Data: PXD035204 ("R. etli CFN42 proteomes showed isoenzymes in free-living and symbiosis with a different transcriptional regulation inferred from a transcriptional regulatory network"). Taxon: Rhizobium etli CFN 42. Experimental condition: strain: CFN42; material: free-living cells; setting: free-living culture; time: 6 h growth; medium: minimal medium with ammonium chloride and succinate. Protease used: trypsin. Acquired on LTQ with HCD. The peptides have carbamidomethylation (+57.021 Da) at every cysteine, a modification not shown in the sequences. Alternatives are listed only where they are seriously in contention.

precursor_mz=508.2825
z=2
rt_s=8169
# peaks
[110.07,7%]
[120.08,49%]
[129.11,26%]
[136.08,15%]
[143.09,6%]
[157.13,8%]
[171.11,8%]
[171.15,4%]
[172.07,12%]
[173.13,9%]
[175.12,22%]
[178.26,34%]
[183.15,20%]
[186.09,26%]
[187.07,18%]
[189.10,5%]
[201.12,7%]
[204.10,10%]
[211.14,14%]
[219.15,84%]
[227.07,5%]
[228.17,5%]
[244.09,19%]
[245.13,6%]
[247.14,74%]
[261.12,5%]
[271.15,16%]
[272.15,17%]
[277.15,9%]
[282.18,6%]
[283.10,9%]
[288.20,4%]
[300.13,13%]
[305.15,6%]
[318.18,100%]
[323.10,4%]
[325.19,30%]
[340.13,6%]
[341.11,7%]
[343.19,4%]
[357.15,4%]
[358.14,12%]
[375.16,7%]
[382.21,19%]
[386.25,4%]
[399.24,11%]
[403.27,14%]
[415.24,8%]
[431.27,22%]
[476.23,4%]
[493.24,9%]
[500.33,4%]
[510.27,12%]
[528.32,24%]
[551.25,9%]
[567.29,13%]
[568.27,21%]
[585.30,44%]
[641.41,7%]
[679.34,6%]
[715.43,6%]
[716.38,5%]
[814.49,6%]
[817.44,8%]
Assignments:
| m/z | ion |
|---|---|
| 204.10 | y2 |
| 261.12 | y3 |
| 375.16 | y4 |
| 585.30 | y6 |
| 247.14 | b2 |
| 318.18 | b3 |
| 431.27 | b4 |
| 528.32 | b5 |
| 641.41 | b6 |
| 186.09 | y2-H2O |
| 187.07 | y2-NH3 |
| 244.09 | y3-NH3 |
| 357.15 | y4-H2O |
| 358.14 | y4-NH3 |
| 568.27 | y6-NH3 |
| 219.15 | a2 |
| 403.27 | a4 |
| 500.33 | a5 |
| 171.11 | int. VA |
| 172.07 | int. NG |
| 183.15 | int. LP-CO |
| 211.14 | int. LP |
| 282.18 | int. ALP |
| 300.13 | int. NGQ |
| 325.19 | int. PIN |
| 382.21 | int. PING |
| 510.27 | int. PINGQ |
| 120.08 | F immonium |
Putative IDs: {"FVALPINGQG": "99%"}
Elemental formula: C47H74N12O13 | Monoisotopic mass: 1014.5498 Da | Share of listed intensity explained: 67% | Backbone bonds with an ion: 7 of 9 | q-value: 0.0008 | Protein match: Probable periplasmic serine endoprotease DegP-like (degPch2, Q2KAN8) | Organism: Rhizobium etli